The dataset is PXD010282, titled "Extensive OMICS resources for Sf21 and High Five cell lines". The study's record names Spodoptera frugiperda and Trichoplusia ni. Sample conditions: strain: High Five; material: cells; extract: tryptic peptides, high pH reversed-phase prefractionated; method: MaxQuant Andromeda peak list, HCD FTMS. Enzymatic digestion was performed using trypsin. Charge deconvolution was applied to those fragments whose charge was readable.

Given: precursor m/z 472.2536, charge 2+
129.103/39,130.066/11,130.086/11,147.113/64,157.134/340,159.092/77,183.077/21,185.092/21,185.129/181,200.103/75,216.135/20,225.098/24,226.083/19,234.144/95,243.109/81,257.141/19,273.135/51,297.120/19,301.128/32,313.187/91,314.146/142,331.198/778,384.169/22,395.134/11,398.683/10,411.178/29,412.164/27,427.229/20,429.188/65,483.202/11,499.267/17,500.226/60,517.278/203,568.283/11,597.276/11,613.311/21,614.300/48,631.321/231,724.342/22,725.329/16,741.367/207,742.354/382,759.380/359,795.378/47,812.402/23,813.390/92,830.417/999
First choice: IAQNWPSK, 0.99
Modifications: none
Molecular formula: C43H66N12O12
Monoisotopic mass: 942.4923 Da
Precursor mass error: +0.4 ppm
Share of listed intensity explained: 94%
Bond coverage: 7 of 7
Observed mass: 942.493 Da
Order not shown by the fragments: none
Fragment annotation:
129.103/39 (y1-H2O),130.066/11 (n/a),130.086/11 (y1-NH3),147.113/64 (y1),157.134/340 (a2),159.092/77 (Imm-W),183.077/21 (n/a),185.092/21 (int. PS),185.129/181 (b2),200.103/75 (int. AQ),216.135/20 (y2-H2O),225.098/24 (n/a),226.083/19 (n/a),234.144/95 (y2),243.109/81 (int. QN),257.141/19 (n/a),273.135/51 (int. NW-CO),297.120/19 (n/a),301.128/32 (int. NW),313.187/91 (b3),314.146/142 (int. AQN),331.198/778 (y3),384.169/22 (n/a),395.134/11 (n/a),398.683/10 (n/a),411.178/29 (n/a),412.164/27 (n/a),427.229/20 (b4),429.188/65 (int. QNW),483.202/11 (n/a),499.267/17 (y4-H2O),500.226/60 (int. AQNW),517.278/203 (y4),568.283/11 (n/a),597.276/11 (n/a),613.311/21 (b5),614.300/48 (y5-NH3),631.321/231 (y5),724.342/22 (n/a),725.329/16 (n/a),741.367/207 (y6-H2O),742.354/382 (y6-NH3),759.380/359 (y6),795.378/47 (n/a),812.402/23 (y7-H2O),813.390/92 (y7-NH3),830.417/999 (y7)